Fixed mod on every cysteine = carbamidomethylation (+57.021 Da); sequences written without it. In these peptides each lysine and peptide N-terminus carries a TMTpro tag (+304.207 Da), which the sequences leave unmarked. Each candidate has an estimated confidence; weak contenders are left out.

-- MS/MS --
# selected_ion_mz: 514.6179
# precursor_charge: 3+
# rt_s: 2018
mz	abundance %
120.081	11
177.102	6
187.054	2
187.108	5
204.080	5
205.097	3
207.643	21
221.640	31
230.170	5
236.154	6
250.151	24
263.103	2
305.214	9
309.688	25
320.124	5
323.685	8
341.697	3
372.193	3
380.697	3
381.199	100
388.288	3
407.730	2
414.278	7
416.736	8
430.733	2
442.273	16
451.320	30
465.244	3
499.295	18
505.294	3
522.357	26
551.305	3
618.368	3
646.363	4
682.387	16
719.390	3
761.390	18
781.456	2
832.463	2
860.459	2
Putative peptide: HGFDVCAK (0.99)
Modifications: only the fixed ones
Elemental formula: C56[13C]14H110N14[15N]4O18S
Share of listed intensity explained: 79%
Bond coverage: 7 of 7
Protein: Solute carrier family 12 member 5 (Slc12a5, Q63633)
Organism: Rattus norvegicus
Marked peaks: 381.20 b4²⁺, 221.64 b1²⁺, 451.32 y1, 522.36 y2, 250.15 b2²⁺, 499.30 b2, 761.39 b4, 442.27 b1, 682.39 y3, 120.08 Imm-F, 305.21 tag ion, 323.69 b3²⁺, 414.28 a1, 177.10 int(GF-CO), 320.12 int(GFD), 646.36 b3, 372.19 b4-H2O²⁺, 205.10 int(GF), 341.70 y3²⁺, 618.37 a3, 781.46 y4, 263.10 int(FD), 860.46 b5, 430.73 b5²⁺, 832.46 a5

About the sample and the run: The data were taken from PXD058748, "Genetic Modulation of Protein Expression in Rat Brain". The sample analysed here came from Rattus norvegicus. Whole brain lysed in urea, Lys-C and trypsin digestion, 11-plex or 16-plex TMT labelling, offline basic reversed-phase fractionation, acidic LC-MS/MS on Orbitrap Fusion. Conditions of this sample: material: whole brain. Enzyme used for proteolysis: trypsin. Instrument: Orbitrap Fusion; fragmentation: HCD.